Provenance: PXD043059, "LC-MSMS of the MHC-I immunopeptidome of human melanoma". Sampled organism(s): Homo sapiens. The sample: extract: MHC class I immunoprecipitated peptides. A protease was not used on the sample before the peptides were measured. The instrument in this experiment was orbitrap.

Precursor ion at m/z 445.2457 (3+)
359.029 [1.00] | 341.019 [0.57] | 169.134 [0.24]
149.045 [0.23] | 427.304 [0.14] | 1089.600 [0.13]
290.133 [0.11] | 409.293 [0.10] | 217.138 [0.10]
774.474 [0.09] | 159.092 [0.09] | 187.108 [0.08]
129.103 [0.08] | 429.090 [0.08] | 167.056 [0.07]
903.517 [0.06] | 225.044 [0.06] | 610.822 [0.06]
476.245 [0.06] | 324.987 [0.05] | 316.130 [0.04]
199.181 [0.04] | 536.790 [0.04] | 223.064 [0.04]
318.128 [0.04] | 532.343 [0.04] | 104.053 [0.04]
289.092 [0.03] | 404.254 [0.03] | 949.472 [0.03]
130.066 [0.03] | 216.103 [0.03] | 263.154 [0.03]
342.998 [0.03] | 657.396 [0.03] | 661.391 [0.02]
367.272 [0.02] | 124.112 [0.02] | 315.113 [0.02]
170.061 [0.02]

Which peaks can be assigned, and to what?
- 104.053: Imm-M
- 159.092: Imm-W
- 217.138: a2
- 404.254: y4
- 532.343: y5
- 536.790: y9-NH3 2+
- 610.822: y10 2+
- 661.391: y6
- 774.474: y7
- 903.517: y8
- 1089.600: y9

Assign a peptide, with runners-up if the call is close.
  LMWELEKKSAV (99%)

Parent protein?
Eukaryotic translation initiation factor 3 subunit H (EIF3H, O15372), residues 214 to 224.